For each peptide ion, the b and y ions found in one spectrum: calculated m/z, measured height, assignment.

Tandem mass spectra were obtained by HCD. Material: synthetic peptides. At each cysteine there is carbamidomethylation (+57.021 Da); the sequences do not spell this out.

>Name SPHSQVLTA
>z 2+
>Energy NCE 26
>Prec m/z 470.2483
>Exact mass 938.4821
Peak	m/z	интенсивность	отнесение
1	185.0921	424	b2
2	191.1026	1000	y2
3	304.1867	61	y3
4	318.6586	91	b6(2+)
5	322.1510	61	b3
6	375.2007	121	b7(2+)
7	425.7245	242	b8(2+)
8	537.2416	151	b5
9	636.3100	818	b6
10	749.3940	636	b7
11	850.4418	61	b8

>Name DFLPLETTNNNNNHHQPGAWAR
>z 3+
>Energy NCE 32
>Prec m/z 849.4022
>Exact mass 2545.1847
Peak	m/z	интенсивность	отнесение
1	175.1190	80	y1
2	263.1026	680	b2
3	376.1867	70	b3
4	432.2354	30	y3
5	473.2395	30	b4
6	560.2939	20	y5
7	644.3081	30	y11(2+)
8	657.3467	660	y6
9	701.3296	30	y12(2+)
10	758.3511	80	y13(2+)
11	785.4053	240	y7
12	815.3725	150	y14(2+)
13	865.8964	220	y15(2+)
14	916.4202	430	y16(2+)
15	922.4642	230	y8
16	980.9415	440	y17(2+)
17	1037.4835	180	y18(2+)
18	1059.5231	60	y9
19	1086.0099	1000	y19(2+)
20	1142.5519	30	y20(2+)
21	1515.6948	30	y13

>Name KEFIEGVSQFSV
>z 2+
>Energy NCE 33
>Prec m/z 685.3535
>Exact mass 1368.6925
Peak	m/z	интенсивность	отнесение
1	118.0863	210	y1
2	205.1183	1000	y2
3	258.1448	100	b2
4	352.1867	190	y3
5	352.6843	20	b6(2+)
6	402.2185	70	b7(2+)
7	405.2133	110	b3
8	445.7346	70	b8(2+)
9	480.2453	20	y4
10	509.7638	20	b9(2+)
11	518.2973	200	b4
12	567.2773	40	y5
13	583.2980	60	b10(2+)
14	626.8140	30	b11(2+)
15	647.3399	180	b5
16	704.3614	220	b6
17	723.3672	20	y7
18	803.4298	430	b7
19	852.4098	10	y8
20	890.4618	120	b8
21	1018.5204	360	b9
22	1165.5887	100	b10
23	1252.6208	20	b11

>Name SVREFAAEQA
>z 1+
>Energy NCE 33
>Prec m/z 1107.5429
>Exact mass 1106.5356
Peak	m/z	интенсивность	отнесение
1	187.1077	160	b2
2	218.1135	150	y2
3	343.2088	450	b3
4	347.1561	60	y3
5	472.2514	290	b4
6	489.2303	50	y5
7	619.3198	170	b5
8	690.3569	160	b6
9	761.3940	220	b7
10	890.4366	1000	b8
11	921.4424	150	y8
12	1018.4952	370	b9
13	1020.5109	60	y9

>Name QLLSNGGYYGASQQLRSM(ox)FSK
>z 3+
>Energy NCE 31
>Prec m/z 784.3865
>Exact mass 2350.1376
Peak	m/z	интенсивность	отнесение
1	147.1128	400	y1
2	234.1448	360	y2
3	242.1499	950	b2
4	355.2340	510	b3
5	381.2133	280	y3
6	506.7658	80	y8(2+)
7	614.3112	240	y10(2+)
8	615.2807	120	y5
9	649.8297	130	y11(2+)
10	670.3519	60	b7
11	678.3405	970	y12(2+)
12	759.8721	1000	y13(2+)
13	771.3818	310	y6
14	833.4152	60	b8
15	841.4037	200	y14(2+)
16	869.9145	350	y15(2+)
17	884.4658	200	y7
18	898.4252	960	y16(2+)
19	955.4467	390	y17(2+)
20	998.9627	870	y18(2+)
21	1012.5244	260	y8
22	1055.5048	750	y19(2+)
23	1059.5073	120	b19(2+)
24	1140.5830	140	y9
25	1227.6150	320	y10
26	1298.6521	130	y11
27	1355.6736	410	y12
28	1518.7369	220	y13
29	1681.8003	70	y14

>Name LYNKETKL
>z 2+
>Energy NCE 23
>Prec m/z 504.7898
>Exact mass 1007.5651
Peak	m/z	интенсивность	отнесение
1	132.1019	80	y1
2	260.1969	100	y2
3	277.1547	430	b2
4	361.2445	240	y3
5	366.7162	190	y6(2+)
6	391.1976	70	b3
7	439.2425	720	b7(2+)
8	448.2478	840	y7(2+)
9	490.2871	110	y4
10	519.2925	100	b4
11	618.3821	110	y5
12	648.3351	200	b5
13	732.4250	1000	y6
14	749.3828	230	b6
15	877.4778	120	b7
16	895.4883	440	y7

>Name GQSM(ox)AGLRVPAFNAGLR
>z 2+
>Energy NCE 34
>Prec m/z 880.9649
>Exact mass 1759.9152
Peak	m/z	интенсивность	отнесение
1	175.1190	553	y1
2	186.0873	213	b2
3	273.1194	128	b3
4	345.2245	64	y3
5	416.2616	64	y4
6	423.2350	21	y8(2+)
7	530.3045	43	y5
8	550.8198	43	y10(2+)
9	607.3618	43	y11(2+)
10	635.8726	128	y12(2+)
11	671.3911	213	y13(2+)
12	673.3377	21	b13(2+)
13	677.3729	64	y6
14	737.3670	21	b15(2+)
15	748.4100	85	y7
16	845.4628	1000	y8
17	852.4541	106	y16(2+)
18	916.4669	43	b9
19	944.5312	340	y9
20	1345.6681	21	b13

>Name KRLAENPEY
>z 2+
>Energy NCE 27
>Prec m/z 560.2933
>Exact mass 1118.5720
Peak	m/z	интенсивность	отнесение
1	182.0812	80	y1
2	285.2033	10	b2
3	311.1237	10	y2
4	356.7086	40	b6(2+)
5	405.2350	210	b7(2+)
6	408.1765	270	y3
7	469.3245	20	b4
8	469.7563	1000	b8(2+)
9	522.2195	30	y4
10	598.3671	90	b5
11	712.4100	500	b6
12	938.5054	120	b8
13	991.4843	10	y8

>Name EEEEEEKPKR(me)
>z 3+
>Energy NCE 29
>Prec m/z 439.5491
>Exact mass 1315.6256
Peak	m/z	интенсивность	отнесение
1	189.1346	230	y1
2	207.6448	60	y3(2+)
3	259.0925	250	b2
4	271.6923	240	y4(2+)
5	336.2136	300	y5(2+)
6	388.1351	70	b3
7	400.7349	360	y6(2+)
8	414.2823	760	y3
9	465.2562	760	y7(2+)
10	529.7775	1000	y8(2+)
11	542.3773	100	y4
12	594.2988	170	y9(2+)
13	671.4199	60	y5

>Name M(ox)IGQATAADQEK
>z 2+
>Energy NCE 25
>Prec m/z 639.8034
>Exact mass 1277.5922
Peak	m/z	интенсивность	отнесение
1	147.1128	40	y1
2	261.1267	547	b2
3	276.1554	40	y2
4	318.1482	173	b3
5	404.2140	67	y3
6	446.2068	213	b4
7	509.7436	27	y10(2+)
8	517.2439	187	b5
9	519.2409	120	y4
10	566.2856	13	y11(2+)
11	590.2780	200	y5
12	618.2916	53	b6
13	661.3151	240	y6
14	689.3287	27	b7
15	760.3658	27	b8
16	762.3629	453	y7
17	833.4000	507	y8
18	875.3928	13	b9
19	961.4585	173	y9
20	1018.4800	1000	y10
21	1131.5641	53	y11

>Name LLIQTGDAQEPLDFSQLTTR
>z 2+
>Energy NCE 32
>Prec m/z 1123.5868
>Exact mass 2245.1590
Peak	m/z	интенсивность	отнесение
1	175.1190	60	y1
2	227.1754	390	b2
3	276.1666	60	y2
4	340.2595	70	b3
5	377.2143	120	y3
6	468.3181	30	b4
7	490.2984	70	y4
8	569.3657	30	b5
9	618.3569	50	y5
10	705.3890	130	y6
11	741.4141	20	b7
12	812.4512	30	b8
13	852.4574	300	y7
14	940.5098	30	b9
15	967.4843	120	y8
16	1069.5524	30	b10
17	1080.5684	30	y9
18	1177.6212	1000	y10
19	1306.6637	320	y11
20	1434.7223	180	y12
21	1505.7594	200	y13
22	1620.7864	80	y14
23	1677.8079	220	y15
24	1778.8556	190	y16
25	1906.9141	30	y17